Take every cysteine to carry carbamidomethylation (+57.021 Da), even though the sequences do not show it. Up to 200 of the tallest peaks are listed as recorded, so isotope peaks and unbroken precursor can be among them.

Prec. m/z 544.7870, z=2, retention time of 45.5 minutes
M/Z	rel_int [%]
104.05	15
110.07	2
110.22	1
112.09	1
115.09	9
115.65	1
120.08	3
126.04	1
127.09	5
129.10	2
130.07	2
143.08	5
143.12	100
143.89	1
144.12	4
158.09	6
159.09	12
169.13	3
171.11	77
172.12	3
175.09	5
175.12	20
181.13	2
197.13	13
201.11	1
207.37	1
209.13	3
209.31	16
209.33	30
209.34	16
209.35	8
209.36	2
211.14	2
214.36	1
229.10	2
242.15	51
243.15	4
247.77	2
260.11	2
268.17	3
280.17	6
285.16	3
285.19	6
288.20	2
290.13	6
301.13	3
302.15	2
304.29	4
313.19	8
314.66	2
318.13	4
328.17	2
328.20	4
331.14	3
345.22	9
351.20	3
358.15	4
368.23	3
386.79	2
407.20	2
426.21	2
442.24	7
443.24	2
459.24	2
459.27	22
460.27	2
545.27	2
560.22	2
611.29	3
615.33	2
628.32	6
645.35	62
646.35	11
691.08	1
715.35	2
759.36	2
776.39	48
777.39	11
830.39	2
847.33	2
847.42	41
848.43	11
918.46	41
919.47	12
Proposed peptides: {"GLAAMWNGLR": "99%"}
Modifications: none
Matched intensity: 78%
Backbone bonds with an ion: 8 of 9
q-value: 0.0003
Ions assigned: y1 at 175.12; y2 at 288.20; y3 at 345.22; y4 at 459.27; y5 at 645.35; y6 at 776.39; y7 at 847.42; y8 at 918.46; b2 at 171.11; b3 at 242.15; b4 at 313.19; y1-NH3 at 158.09; y3-NH3 at 328.20; y4-NH3 at 442.24; y5-NH3 at 628.32; y5-NH3++ at 314.66; y6-NH3 at 759.36; b5-H2O at 426.21; a2 at 143.12; a4 at 285.19; int. AA-CO at 115.09; int. AA at 143.08; int. NGL at 285.16; int. MW-CO at 290.13; int. WN at 301.13; int. MW at 318.13; int. WNG at 358.15; immonium M at 104.05; immonium R-NH3 at 112.09; immonium W at 159.09; a2 isotope at 144.12; b2 isotope at 172.12; b3 isotope at 243.15; y4-NH3 isotope at 443.24; y4 isotope at 460.27; y5 isotope at 646.35; y6 isotope at 777.39; y7 isotope at 848.43; y8 isotope at 919.47

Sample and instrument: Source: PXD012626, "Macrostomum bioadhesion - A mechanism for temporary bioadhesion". The sample was taken from Macrostomum lignano. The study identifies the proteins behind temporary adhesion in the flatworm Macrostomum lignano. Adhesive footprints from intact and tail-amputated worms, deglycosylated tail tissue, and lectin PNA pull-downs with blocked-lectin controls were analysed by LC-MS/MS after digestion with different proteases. Sample details: strain: DV1. The protease here was trypsin. Instrument: Q Exactive; fragmentation: HCD.